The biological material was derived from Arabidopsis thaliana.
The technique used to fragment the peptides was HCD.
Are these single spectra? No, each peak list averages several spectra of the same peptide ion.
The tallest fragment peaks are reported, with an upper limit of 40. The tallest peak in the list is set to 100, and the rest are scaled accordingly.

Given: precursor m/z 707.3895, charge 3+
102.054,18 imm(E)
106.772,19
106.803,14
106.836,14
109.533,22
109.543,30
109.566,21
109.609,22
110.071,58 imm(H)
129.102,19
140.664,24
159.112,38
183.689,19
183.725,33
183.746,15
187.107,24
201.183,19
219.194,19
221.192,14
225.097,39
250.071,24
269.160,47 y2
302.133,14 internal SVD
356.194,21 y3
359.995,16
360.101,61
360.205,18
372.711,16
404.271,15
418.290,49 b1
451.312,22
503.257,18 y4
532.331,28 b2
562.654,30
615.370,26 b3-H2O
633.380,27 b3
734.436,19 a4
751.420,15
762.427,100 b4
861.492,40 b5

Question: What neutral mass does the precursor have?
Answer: 2119.147 Da = 3 × (m/z − 1.00728).

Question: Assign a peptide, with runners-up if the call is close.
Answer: [iTRAQ8plex]-LNTEVLGVSVDSVFSHL (firm)

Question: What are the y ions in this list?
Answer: y2, y3 and y4.

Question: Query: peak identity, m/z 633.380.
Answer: For m/z 633.380, the assignment is b3: the first 3 residues (LNT), charge 1+.

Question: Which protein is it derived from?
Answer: 2-Cys peroxiredoxin BAS1, chloroplastic (BAS1, Q96291), residues 136 to 152 (shared; other genes: 1).